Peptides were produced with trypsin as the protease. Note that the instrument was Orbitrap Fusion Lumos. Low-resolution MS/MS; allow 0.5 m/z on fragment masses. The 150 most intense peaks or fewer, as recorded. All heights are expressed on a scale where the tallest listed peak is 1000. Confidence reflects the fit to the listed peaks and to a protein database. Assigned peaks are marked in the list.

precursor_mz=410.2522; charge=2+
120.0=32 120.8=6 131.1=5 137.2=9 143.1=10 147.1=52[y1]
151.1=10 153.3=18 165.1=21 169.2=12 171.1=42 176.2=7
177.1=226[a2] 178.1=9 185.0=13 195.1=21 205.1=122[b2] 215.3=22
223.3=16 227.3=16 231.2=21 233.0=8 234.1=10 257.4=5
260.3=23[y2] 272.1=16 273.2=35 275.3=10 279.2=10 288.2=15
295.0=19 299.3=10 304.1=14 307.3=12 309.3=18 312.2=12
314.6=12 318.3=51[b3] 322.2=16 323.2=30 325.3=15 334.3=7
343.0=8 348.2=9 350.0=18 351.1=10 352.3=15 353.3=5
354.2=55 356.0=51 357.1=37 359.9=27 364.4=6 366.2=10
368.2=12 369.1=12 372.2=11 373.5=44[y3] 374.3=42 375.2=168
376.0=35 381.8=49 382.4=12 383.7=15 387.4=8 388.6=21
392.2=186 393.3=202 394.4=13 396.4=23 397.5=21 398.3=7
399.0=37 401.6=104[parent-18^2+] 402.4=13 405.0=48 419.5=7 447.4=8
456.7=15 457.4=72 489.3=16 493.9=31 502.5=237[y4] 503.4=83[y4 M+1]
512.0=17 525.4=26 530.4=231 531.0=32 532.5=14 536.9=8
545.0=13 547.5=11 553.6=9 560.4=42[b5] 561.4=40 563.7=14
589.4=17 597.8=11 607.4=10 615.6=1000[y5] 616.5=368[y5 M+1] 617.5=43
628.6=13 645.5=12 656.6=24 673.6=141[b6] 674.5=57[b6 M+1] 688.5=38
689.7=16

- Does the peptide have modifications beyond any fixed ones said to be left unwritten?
  No, none.

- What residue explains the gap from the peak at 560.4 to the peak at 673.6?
  The peaks are 113.2 apart, matching leucine or isoleucine (L/I) with residue mass 113.1.

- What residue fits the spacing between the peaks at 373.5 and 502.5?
  Measured gap 129.0 versus residue mass 129.0: a match to glutamate (E).

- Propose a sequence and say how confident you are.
    GFLEILK, 99%

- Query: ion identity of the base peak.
  The peak at m/z 615.6 comes from y5, that is, the last 5 residues (LEILK), charge 1+.

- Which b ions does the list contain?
  b2, b3, b5 and b6.